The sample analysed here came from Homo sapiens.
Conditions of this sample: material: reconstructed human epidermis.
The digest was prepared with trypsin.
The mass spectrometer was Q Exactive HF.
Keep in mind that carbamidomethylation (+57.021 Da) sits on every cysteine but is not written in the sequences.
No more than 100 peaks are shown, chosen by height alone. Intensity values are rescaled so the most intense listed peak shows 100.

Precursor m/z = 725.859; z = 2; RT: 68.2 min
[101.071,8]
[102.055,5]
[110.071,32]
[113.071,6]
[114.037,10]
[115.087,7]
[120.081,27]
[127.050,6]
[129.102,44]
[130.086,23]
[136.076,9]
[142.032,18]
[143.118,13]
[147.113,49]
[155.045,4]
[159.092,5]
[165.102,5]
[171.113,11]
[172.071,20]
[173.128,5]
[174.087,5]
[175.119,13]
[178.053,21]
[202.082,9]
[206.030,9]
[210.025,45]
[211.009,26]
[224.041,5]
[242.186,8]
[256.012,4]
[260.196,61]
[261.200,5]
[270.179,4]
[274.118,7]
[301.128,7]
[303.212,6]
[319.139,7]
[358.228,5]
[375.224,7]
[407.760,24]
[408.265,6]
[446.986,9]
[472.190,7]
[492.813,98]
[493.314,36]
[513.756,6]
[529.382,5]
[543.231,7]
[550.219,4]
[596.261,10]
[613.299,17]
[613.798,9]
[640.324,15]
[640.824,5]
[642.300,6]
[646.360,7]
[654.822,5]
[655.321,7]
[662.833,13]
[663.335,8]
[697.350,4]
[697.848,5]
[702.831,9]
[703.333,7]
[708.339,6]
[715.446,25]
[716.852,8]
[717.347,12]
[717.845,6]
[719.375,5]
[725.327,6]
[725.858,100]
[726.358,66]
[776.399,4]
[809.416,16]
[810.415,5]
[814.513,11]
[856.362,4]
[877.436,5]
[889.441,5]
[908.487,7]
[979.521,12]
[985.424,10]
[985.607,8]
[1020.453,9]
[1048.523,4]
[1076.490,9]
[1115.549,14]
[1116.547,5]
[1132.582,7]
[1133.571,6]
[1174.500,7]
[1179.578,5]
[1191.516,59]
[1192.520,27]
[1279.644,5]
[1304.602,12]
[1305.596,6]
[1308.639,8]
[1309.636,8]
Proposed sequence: GNFH(+15.99)AVYRDDLK
Estimated confidence: 90%
Close rivals: none
Elemental formula: C64H95N19O20; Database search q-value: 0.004; From protein: Protein S100-A8 (S100A8, P05109); Residues: 24-35; Measured neutral mass: 1449.703 Da
Matched peaks: 147.113 (y1), 260.196 (y2), 375.224 (y3), 809.416 (y6), 908.487 (y7), 979.521 (y8), 1132.582 (y9), 1279.644 (y10), 640.324 (y10^2), 697.350 (y11^2), 172.071 (b2), 319.139 (b3), 472.190 (b4), 543.231 (b5), 642.300 (b6), 1076.490 (b9), 1191.516 (b10), 596.261 (b10^2), 1304.602 (b11), 129.102 (y1-H2O), 130.086 (y1-NH3), 242.186 (y2-H2O), 1115.549 (y9-NH3), 155.045 (b2-NH3), 301.128 (b3-H2O), 1174.500 (b10-NH3), 716.852 (p-H2O^2), 717.347 (p-NH3^2), 725.858 (p^2), 143.118 (int(AV-CO)), 171.113 (int(AV)), 110.071 (immonium H), 120.081 (immonium F), 136.076 (immonium Y), 261.200 (y2 M+1), 640.824 (y10^2 M+1), 697.848 (y11^2 M+1), 717.845 (p-NH3^2 M+1), 726.358 (p^2 M+1), 810.415 (y6 M+1), 1116.547 (y9-NH3 M+1), 1192.520 (b10 M+1), 1305.596 (b11 M+1)